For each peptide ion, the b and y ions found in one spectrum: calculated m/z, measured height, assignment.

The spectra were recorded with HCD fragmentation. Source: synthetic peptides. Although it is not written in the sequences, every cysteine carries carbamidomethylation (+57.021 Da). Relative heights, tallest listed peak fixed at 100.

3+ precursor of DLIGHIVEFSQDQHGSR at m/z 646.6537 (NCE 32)
- mass = 175.119 | I = 23 | ion = y1
- mass = 228.619 | I = 22 | ion = y4^2
- mass = 229.118 | I = 100 | ion = b2
- mass = 262.151 | I = 13 | ion = y2
- mass = 292.649 | I = 8 | ion = y5^2
- mass = 319.172 | I = 76 | ion = y3
- mass = 342.202 | I = 14 | ion = b3
- mass = 350.162 | I = 13 | ion = y6^2
- mass = 399.224 | I = 5 | ion = b4
- mass = 414.191 | I = 7 | ion = y7^2
- mass = 439.243 | I = 4 | ion = b8^2
- mass = 456.231 | I = 62 | ion = y4
- mass = 457.707 | I = 28 | ion = y8^2
- mass = 512.777 | I = 3 | ion = b9^2
- mass = 531.242 | I = 28 | ion = y9^2
- mass = 536.283 | I = 56 | ion = b5
- mass = 556.293 | I = 2 | ion = b10^2
- mass = 584.290 | I = 47 | ion = y5
- mass = 595.763 | I = 23 | ion = y10^2
- mass = 645.297 | I = 48 | ion = y11^2
- mass = 649.367 | I = 41 | ion = b6
- mass = 699.317 | I = 54 | ion = y6
- mass = 701.839 | I = 37 | ion = y12^2
- mass = 748.435 | I = 22 | ion = b7
- mass = 770.369 | I = 22 | ion = y13^2
- mass = 798.879 | I = 49 | ion = y14^2
- mass = 827.375 | I = 26 | ion = y7
- mass = 855.421 | I = 16 | ion = y15^2
- mass = 877.478 | I = 42 | ion = b8
- mass = 911.963 | I = 2 | ion = y16^2
- mass = 914.407 | I = 37 | ion = y8
- mass = 1024.546 | I = 15 | ion = b9
- mass = 1061.476 | I = 26 | ion = y9
- mass = 1111.578 | I = 6 | ion = b10
- mass = 1190.518 | I = 26 | ion = y10
- mass = 1289.587 | I = 26 | ion = y11
- mass = 1354.664 | I = 5 | ion = b12
- mass = 1402.671 | I = 8 | ion = y12
- mass = 1482.722 | I = 2 | ion = b13

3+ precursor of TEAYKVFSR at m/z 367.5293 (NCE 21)
- mass = 205.113 | I = 2 | ion = y3^2
- mass = 231.098 | I = 21 | ion = b2
- mass = 254.648 | I = 2 | ion = y4^2
- mass = 262.151 | I = 5 | ion = y2
- mass = 302.135 | I = 3 | ion = b3
- mass = 318.695 | I = 15 | ion = y5^2
- mass = 400.227 | I = 12 | ion = y6^2
- mass = 409.219 | I = 24 | ion = y3
- mass = 435.745 | I = 100 | ion = y7^2
- mass = 500.267 | I = 42 | ion = y8^2
- mass = 508.288 | I = 24 | ion = y4
- mass = 636.383 | I = 14 | ion = y5
- mass = 799.446 | I = 3 | ion = y6

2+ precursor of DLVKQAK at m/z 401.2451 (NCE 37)
- mass = 147.113 | I = 43 | ion = y1
- mass = 218.150 | I = 32 | ion = y2
- mass = 229.118 | I = 73 | ion = b2
- mass = 287.190 | I = 10 | ion = y5^2
- mass = 328.192 | I = 89 | ion = b6^2
- mass = 343.732 | I = 7 | ion = y6^2
- mass = 346.208 | I = 68 | ion = y3
- mass = 474.303 | I = 100 | ion = y4
- mass = 573.372 | I = 80 | ion = y5
- mass = 584.340 | I = 10 | ion = b5

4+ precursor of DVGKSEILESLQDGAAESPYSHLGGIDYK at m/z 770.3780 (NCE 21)
- mass = 215.103 | I = 11 | ion = b2
- mass = 310.176 | I = 17 | ion = y2
- mass = 421.735 | I = 3 | ion = b8^2
- mass = 486.256 | I = 11 | ion = b9^2
- mass = 529.772 | I = 14 | ion = b10^2
- mass = 586.314 | I = 11 | ion = b11^2
- mass = 616.294 | I = 6 | ion = b6
- mass = 625.314 | I = 9 | ion = y11^2
- mass = 636.630 | I = 14 | ion = y18^3
- mass = 650.343 | I = 14 | ion = b12^2
- mass = 652.330 | I = 6 | ion = y6
- mass = 668.830 | I = 20 | ion = y12^2
- mass = 674.325 | I = 11 | ion = y19^3
- mass = 703.336 | I = 11 | ion = y20^3
- mass = 707.857 | I = 14 | ion = b13^2
- mass = 729.378 | I = 29 | ion = b7
- mass = 733.352 | I = 29 | ion = y13^2
- mass = 736.367 | I = 6 | ion = b14^2
- mass = 746.350 | I = 3 | ion = y21^3
- mass = 765.414 | I = 11 | ion = y7
- mass = 768.870 | I = 57 | ion = y14^2
- mass = 771.886 | I = 20 | ion = b15^2
- mass = 784.045 | I = 3 | ion = y22^3
- mass = 804.389 | I = 17 | ion = y15^2
- mass = 807.404 | I = 6 | ion = b16^2
- mass = 832.899 | I = 74 | ion = y16^2
- mass = 842.462 | I = 20 | ion = b8
- mass = 890.413 | I = 100 | ion = y17^2
- mass = 954.442 | I = 80 | ion = y18^2
- mass = 971.504 | I = 26 | ion = b9
- mass = 1010.984 | I = 9 | ion = y19^2
- mass = 1054.500 | I = 11 | ion = y20^2
- mass = 1058.536 | I = 26 | ion = b10
- mass = 1119.021 | I = 6 | ion = y21^2
- mass = 1171.620 | I = 11 | ion = b11
- mass = 1249.621 | I = 3 | ion = y11
- mass = 1336.653 | I = 3 | ion = y12

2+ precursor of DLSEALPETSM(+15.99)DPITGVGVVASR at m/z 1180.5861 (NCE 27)
- mass = 175.119 | I = 4 | ion = y1
- mass = 229.118 | I = 4 | ion = b2
- mass = 262.151 | I = 10 | ion = y2
- mass = 316.150 | I = 4 | ion = b3
- mass = 333.188 | I = 20 | ion = y3
- mass = 432.257 | I = 16 | ion = y4
- mass = 445.193 | I = 6 | ion = b4
- mass = 516.230 | I = 62 | ion = b5
- mass = 531.325 | I = 2 | ion = y5
- mass = 588.346 | I = 33 | ion = y6
- mass = 629.314 | I = 36 | ion = b6
- mass = 687.415 | I = 4 | ion = y7
- mass = 744.436 | I = 16 | ion = y8
- mass = 753.385 | I = 3 | ion = y15^2
- mass = 845.484 | I = 18 | ion = y9
- mass = 866.433 | I = 100 | ion = y17^2
- mass = 922.975 | I = 22 | ion = y18^2
- mass = 956.457 | I = 4 | ion = b9
- mass = 958.493 | I = 2 | ion = y19^2
- mass = 1043.489 | I = 5 | ion = b10
- mass = 1055.621 | I = 37 | ion = y11
- mass = 1170.648 | I = 12 | ion = y12
- mass = 1305.552 | I = 2 | ion = b12
- mass = 1317.683 | I = 5 | ion = y13
- mass = 1404.715 | I = 11 | ion = y14
- mass = 1505.763 | I = 11 | ion = y15
- mass = 1731.858 | I = 81 | ion = y17

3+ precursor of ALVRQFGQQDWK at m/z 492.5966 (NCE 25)
- mass = 147.113 | I = 3 | ion = y1
- mass = 185.128 | I = 13 | ion = b2
- mass = 333.192 | I = 15 | ion = y2
- mass = 448.219 | I = 3 | ion = y3
- mass = 568.357 | I = 4 | ion = b5
- mass = 576.278 | I = 7 | ion = y4
- mass = 596.797 | I = 14 | ion = y9^2
- mass = 646.331 | I = 100 | ion = y10^2
- mass = 702.873 | I = 16 | ion = y11^2
- mass = 704.336 | I = 4 | ion = y5
- mass = 715.425 | I = 3 | ion = b6
- mass = 761.358 | I = 7 | ion = y6
- mass = 772.446 | I = 4 | ion = b7
- mass = 900.505 | I = 1 | ion = b8
- mass = 908.426 | I = 2 | ion = y7

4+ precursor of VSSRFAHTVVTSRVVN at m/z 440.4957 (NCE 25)
- mass = 133.061 | I = 100 | ion = y1
- mass = 187.108 | I = 7 | ion = b2
- mass = 232.129 | I = 4 | ion = y2
- mass = 296.156 | I = 4 | ion = b8^3
- mass = 329.179 | I = 7 | ion = b9^3
- mass = 338.193 | I = 3 | ion = y6^2
- mass = 393.206 | I = 31 | ion = b7^2
- mass = 395.884 | I = 2 | ion = b11^3
- mass = 430.241 | I = 5 | ion = b4
- mass = 443.730 | I = 76 | ion = b8^2
- mass = 476.928 | I = 40 | ion = b13^3
- mass = 487.299 | I = 7 | ion = y4
- mass = 493.264 | I = 57 | ion = b9^2
- mass = 509.951 | I = 76 | ion = b14^3
- mass = 524.958 | I = 8 | ion = y14^3
- mass = 542.799 | I = 31 | ion = b10^2
- mass = 542.974 | I = 88 | ion = b15^3
- mass = 553.969 | I = 40 | ion = y15^3
- mass = 574.331 | I = 30 | ion = y5
- mass = 648.346 | I = 6 | ion = b6
- mass = 675.378 | I = 33 | ion = y6
- mass = 714.889 | I = 5 | ion = b13^2
- mass = 764.423 | I = 17 | ion = b14^2
- mass = 774.447 | I = 18 | ion = y7
- mass = 785.405 | I = 5 | ion = b7
- mass = 873.515 | I = 3 | ion = y8
- mass = 886.453 | I = 2 | ion = b8

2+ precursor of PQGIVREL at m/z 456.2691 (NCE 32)
- mass = 132.102 | I = 3 | ion = y1
- mass = 226.119 | I = 22 | ion = b2
- mass = 283.140 | I = 6 | ion = b3
- mass = 390.722 | I = 2 | ion = b7^2
- mass = 396.224 | I = 2 | ion = b4
- mass = 417.246 | I = 9 | ion = y3
- mass = 516.314 | I = 15 | ion = y4
- mass = 629.398 | I = 6 | ion = y5
- mass = 686.420 | I = 100 | ion = y6
- mass = 814.478 | I = 60 | ion = y7

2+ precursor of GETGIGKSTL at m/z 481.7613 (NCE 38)
- mass = 132.102 | I = 35 | ion = y1
- mass = 187.071 | I = 95 | ion = b2
- mass = 233.150 | I = 15 | ion = y2
- mass = 288.119 | I = 10 | ion = b3
- mass = 309.695 | I = 2 | ion = y6^2
- mass = 320.182 | I = 7 | ion = y3
- mass = 345.140 | I = 9 | ion = b4
- mass = 448.277 | I = 20 | ion = y4
- mass = 458.225 | I = 2 | ion = b5
- mass = 505.298 | I = 100 | ion = y5
- mass = 618.382 | I = 20 | ion = y6
- mass = 675.404 | I = 28 | ion = y7
- mass = 730.373 | I = 5 | ion = b8
- mass = 776.451 | I = 10 | ion = y8
- mass = 831.421 | I = 1 | ion = b9

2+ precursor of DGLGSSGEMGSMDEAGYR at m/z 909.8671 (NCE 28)
- mass = 173.056 | I = 2 | ion = b2
- mass = 175.119 | I = 8 | ion = y1
- mass = 286.140 | I = 13 | ion = b3
- mass = 338.182 | I = 5 | ion = y2
- mass = 343.161 | I = 13 | ion = b4
- mass = 395.204 | I = 19 | ion = y3
- mass = 430.193 | I = 9 | ion = b5
- mass = 466.241 | I = 16 | ion = y4
- mass = 517.225 | I = 4 | ion = b6
- mass = 558.726 | I = 2 | ion = y10^2
- mass = 574.247 | I = 2 | ion = b7
- mass = 595.283 | I = 20 | ion = y5
- mass = 695.274 | I = 2 | ion = y13^2
- mass = 703.289 | I = 14 | ion = b8
- mass = 710.310 | I = 18 | ion = y6
- mass = 738.790 | I = 3 | ion = y14^2
- mass = 767.301 | I = 15 | ion = y15^2
- mass = 823.843 | I = 9 | ion = y16^2
- mass = 834.330 | I = 8 | ion = b9
- mass = 841.351 | I = 23 | ion = y7
- mass = 928.383 | I = 29 | ion = y8
- mass = 985.404 | I = 100 | ion = y9
- mass = 1116.445 | I = 75 | ion = y10
- mass = 1245.487 | I = 18 | ion = y11
- mass = 1302.509 | I = 51 | ion = y12
- mass = 1389.541 | I = 39 | ion = y13
- mass = 1476.573 | I = 13 | ion = y14
- mass = 1533.594 | I = 17 | ion = y15

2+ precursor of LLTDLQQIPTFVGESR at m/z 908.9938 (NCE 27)
- mass = 175.119 | I = 1 | ion = y1
- mass = 227.175 | I = 5 | ion = b2
- mass = 262.151 | I = 3 | ion = y2
- mass = 328.223 | I = 2 | ion = b3
- mass = 443.250 | I = 9 | ion = b4
- mass = 448.215 | I = 10 | ion = y4
- mass = 547.283 | I = 4 | ion = y5
- mass = 556.334 | I = 6 | ion = b5
- mass = 684.393 | I = 6 | ion = b6
- mass = 694.352 | I = 2 | ion = y6
- mass = 812.451 | I = 14 | ion = b7
- mass = 892.452 | I = 100 | ion = y8
- mass = 925.535 | I = 12 | ion = b8
- mass = 1005.536 | I = 21 | ion = y9
- mass = 1133.595 | I = 21 | ion = y10
- mass = 1261.654 | I = 15 | ion = y11
- mass = 1374.738 | I = 4 | ion = y12
- mass = 1489.765 | I = 3 | ion = y13
- mass = 1590.812 | I = 3 | ion = y14